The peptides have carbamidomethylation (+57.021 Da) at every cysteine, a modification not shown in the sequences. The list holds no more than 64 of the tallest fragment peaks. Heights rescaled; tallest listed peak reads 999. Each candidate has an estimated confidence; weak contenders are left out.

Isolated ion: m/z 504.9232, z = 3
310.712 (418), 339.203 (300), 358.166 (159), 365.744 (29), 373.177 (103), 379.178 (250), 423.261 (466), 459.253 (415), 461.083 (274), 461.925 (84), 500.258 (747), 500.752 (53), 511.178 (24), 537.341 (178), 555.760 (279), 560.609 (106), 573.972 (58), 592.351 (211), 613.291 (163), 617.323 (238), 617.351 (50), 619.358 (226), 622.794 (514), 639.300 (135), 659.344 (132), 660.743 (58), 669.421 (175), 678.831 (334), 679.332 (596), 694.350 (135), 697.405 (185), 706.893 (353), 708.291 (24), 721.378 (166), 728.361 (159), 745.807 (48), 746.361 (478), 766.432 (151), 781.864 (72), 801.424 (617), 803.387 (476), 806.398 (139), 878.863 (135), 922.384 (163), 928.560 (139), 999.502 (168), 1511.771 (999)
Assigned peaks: 459.253 (y3), 617.323 (y5), 746.361 (y6), 803.387 (y7), 999.502 (y9), 500.258 (y9(2+)), 678.831 (y12(2+)), 728.361 (y13(2+)), 555.760 (y10-18(2+)), 613.291 (y11-18(2+)), 358.166 (internal-LDE)
ID: GVLDEPVGEGTHFR (0.99)
Modifications: none
Chemical formula: C66H101N19O22
Precursor mass error: +7.2 ppm
Share of listed intensity explained: 32%
Backbone bonds with an ion: 7 of 13
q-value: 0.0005
Taxon: Chlamydomonas reinhardtii
Observed mass: 1511.748 Da

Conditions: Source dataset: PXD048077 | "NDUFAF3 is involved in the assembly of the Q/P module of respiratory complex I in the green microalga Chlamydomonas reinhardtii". The biological material was derived from Chlamydomonas reinhardtii. Conditions of this sample: material: purified mitochondria; extract: immunoprecipitation eluate. Protease: trypsin. MS/MS acquired on Q Exactive.